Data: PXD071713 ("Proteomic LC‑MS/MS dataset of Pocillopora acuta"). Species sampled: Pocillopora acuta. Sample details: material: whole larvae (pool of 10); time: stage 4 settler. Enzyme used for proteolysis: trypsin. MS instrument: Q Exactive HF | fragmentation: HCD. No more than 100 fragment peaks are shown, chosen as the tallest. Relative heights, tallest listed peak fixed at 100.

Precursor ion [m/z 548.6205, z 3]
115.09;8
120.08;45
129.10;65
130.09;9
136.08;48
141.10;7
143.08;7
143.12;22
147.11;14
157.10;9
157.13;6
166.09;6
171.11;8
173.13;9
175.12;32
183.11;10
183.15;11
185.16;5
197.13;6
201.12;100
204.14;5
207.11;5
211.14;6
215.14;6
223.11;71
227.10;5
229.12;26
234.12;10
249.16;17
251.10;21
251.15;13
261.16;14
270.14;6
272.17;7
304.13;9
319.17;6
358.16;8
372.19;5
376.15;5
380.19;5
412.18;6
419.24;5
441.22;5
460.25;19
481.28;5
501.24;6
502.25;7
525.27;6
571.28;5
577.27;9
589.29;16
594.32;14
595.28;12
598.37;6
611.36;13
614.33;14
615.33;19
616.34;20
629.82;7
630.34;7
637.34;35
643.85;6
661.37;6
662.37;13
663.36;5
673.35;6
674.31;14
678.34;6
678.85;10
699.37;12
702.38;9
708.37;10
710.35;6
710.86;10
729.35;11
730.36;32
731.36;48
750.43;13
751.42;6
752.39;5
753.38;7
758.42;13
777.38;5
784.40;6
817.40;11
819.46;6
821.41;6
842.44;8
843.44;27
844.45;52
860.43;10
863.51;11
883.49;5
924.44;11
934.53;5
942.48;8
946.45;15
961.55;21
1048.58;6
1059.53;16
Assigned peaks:
* 147.11 = y1
* 204.14 = y2
* 261.16 = y3
* 460.25 = y5
* 589.29 = y6
* 702.38 = y7
* 817.40 = y8
* 946.45 = y9
* 1059.53 = y10
* 594.32 = y11(2+)
* 643.85 = y12(2+)
* 708.37 = y13(2+)
* 229.12 = b2
* 358.16 = b3
* 942.48 = b8
* 129.10 = y1-18
* 130.09 = y1-17
* 372.19 = y4-17
* 571.28 = y6-18
* 699.37 = y13-18(2+)
* 201.12 = a2
Proposed sequence: DLEVKLEDLEAQGGK (99%)
Calculated mass: 1642.8414 Da | Explained intensity: 28% | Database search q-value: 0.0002 | Source protein: Myosin motor domain-containing protein (pdam_00004233, A0A3M6UH47) | Precursor neutral mass: 1642.840 Da | Residues whose order the peaks leave open: D1-L2, A11-Q12